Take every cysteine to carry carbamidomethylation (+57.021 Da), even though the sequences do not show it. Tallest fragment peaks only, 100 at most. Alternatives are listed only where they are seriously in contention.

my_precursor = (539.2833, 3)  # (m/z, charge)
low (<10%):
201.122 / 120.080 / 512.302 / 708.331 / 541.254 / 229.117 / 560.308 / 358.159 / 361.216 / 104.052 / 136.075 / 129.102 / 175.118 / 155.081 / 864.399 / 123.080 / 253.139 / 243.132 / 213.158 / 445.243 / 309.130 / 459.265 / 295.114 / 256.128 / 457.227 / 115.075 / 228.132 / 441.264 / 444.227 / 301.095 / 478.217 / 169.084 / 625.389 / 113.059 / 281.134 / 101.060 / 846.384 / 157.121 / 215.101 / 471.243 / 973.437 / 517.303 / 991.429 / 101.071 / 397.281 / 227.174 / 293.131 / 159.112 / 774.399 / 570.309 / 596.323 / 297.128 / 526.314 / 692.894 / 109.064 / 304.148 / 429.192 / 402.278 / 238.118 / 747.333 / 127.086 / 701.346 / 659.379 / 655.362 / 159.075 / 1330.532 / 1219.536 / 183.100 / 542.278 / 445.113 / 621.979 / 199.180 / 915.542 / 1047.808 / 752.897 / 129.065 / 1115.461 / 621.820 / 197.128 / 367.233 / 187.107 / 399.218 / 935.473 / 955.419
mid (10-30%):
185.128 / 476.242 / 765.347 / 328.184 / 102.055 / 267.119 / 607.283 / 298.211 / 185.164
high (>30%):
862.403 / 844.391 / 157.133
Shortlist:
* AILVDLEPGTMDSVR	99%
PTMs: none
Chemical formula: C69H118N18O24S
Calculated monoisotopic mass: 1614.8287 Da
Bonds covered: 12 of 14
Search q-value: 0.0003
Precursor neutral mass: 1614.828 Da
Order not shown by the fragments: A1-I2, S13-V14
Peak identities: 102.06 = immonium E; 104.05 = immonium M; 127.09 = int(PG-CO); 155.08 = int(PG); 157.13 = a(2); 159.08 = int(GT); 159.11 = int(SV-CO); 175.12 = y(1); 185.13 = b(2); 185.16 = int(LV-CO); 187.11 = int(SV); 199.18 = int(IL-CO); 201.12 = int(DL-CO); 213.16 = int(LV); 215.10 = int(VD); 227.17 = int(IL); 229.12 = int(DL); 238.12 = int(PGT-H2O); 243.13 = int(LE); 256.13 = int(PGT); 298.21 = b(3); 304.15 = y(5)++; 328.18 = int(LVD); 358.16 = int(DLE); 361.22 = y(3); 397.28 = b(4); 441.26 = int(ILVD); 457.23 = int(VDLE); 476.24 = y(4); 512.30 = b(5); 607.28 = y(5); 625.39 = b(6); 708.33 = y(6); 747.33 = y(7)-H2O; 765.35 = y(7); 844.39 = y(8)-H2O; 862.40 = y(8); 973.44 = y(9)-H2O

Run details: The study's record names Homo sapiens and Mus musculus. The sample: method: HCD, Orbitrap MS/MS peak list (MaxQuant). The protease here was trypsin. Processing: isotope clusters collapsed and converted to charge 1; other peaks left as measured.